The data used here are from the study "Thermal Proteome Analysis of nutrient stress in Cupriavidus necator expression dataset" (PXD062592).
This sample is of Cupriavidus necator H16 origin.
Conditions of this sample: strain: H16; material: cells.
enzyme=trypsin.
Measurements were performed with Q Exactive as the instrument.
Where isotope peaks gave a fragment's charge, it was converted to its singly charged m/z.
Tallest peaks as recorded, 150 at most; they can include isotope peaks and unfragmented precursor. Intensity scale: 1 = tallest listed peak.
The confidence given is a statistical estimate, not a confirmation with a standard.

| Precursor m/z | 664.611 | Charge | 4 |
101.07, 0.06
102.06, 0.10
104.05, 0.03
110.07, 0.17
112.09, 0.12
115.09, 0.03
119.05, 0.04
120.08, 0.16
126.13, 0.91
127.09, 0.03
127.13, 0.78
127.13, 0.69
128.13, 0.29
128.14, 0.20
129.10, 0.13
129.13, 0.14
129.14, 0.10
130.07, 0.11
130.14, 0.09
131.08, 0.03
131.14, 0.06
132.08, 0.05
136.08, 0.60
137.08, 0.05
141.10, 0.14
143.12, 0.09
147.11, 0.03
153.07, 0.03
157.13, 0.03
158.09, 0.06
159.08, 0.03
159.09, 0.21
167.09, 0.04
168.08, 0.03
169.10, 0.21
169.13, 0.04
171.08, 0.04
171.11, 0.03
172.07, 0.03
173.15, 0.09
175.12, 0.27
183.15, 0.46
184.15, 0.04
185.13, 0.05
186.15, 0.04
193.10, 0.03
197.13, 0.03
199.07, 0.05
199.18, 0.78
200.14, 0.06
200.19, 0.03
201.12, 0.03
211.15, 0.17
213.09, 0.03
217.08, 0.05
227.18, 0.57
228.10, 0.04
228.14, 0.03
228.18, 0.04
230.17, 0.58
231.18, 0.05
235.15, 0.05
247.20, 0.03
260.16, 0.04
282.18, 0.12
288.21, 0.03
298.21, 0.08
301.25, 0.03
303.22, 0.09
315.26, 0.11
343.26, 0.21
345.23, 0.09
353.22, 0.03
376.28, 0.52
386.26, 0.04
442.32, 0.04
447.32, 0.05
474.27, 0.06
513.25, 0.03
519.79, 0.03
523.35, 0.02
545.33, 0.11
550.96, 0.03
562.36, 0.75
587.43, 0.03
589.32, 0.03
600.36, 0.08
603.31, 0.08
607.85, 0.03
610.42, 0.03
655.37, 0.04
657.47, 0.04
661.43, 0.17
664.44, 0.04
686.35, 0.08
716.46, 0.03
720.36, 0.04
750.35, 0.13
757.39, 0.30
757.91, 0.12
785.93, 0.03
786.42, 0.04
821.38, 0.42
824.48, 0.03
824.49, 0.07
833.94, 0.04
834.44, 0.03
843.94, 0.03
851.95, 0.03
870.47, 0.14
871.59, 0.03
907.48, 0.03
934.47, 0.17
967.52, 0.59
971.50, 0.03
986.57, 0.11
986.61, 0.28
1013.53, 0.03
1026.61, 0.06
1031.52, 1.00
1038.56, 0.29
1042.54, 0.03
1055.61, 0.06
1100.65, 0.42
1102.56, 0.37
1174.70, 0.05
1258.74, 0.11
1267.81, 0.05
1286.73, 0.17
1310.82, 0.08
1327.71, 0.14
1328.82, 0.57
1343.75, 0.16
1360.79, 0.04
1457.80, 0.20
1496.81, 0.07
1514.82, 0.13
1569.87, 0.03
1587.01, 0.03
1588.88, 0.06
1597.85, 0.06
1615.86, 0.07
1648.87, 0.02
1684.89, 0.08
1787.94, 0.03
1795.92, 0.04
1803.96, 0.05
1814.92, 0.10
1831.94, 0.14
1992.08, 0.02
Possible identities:
1. [TMT6plex]-K[TMT6plex]AVNDNWGNGTSEYVWK[TMT6plex] (confident)
Elemental formula: C112[13C]12H186N27[15N]3O34; Calculated monoisotopic mass: 2654.4061 Da; Matched intensity: 43%; Cleavages seen: 14 of 16; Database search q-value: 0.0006; Protein match: OmpA family protein (H16_A0788, Q0KDI6); Protein positions: 30-46; Measured neutral mass: 2654.415 Da
Fragment annotation:
mz,ion
126.13,reporter
127.13,reporter
562.36,y2
127.13,reporter
136.08,Imm-Y
230.17,cleaved tag
376.28,y1
1100.65,b6
128.13,reporter
986.61,b5
159.09,Imm-W
128.14,reporter
1457.80,b9
661.43,y3
1286.73,b7
1343.75,b8
1831.94,b13
129.13,reporter
1514.82,b10
757.91,b10²⁺
1258.74,a7
545.33,y2-NH3
129.14,reporter
102.06,Imm-E
1814.92,b13-NH3
130.14,reporter
1684.89,b12-H2O
1615.86,b11
1496.81,b10-H2O
824.49,y4
1597.85,b11-H2O
131.14,reporter
137.08,Imm-Y M+1
231.18,cleaved tag M+1
587.43,b1
851.95,b12²⁺
871.59,b4
907.48,b13-H2O²⁺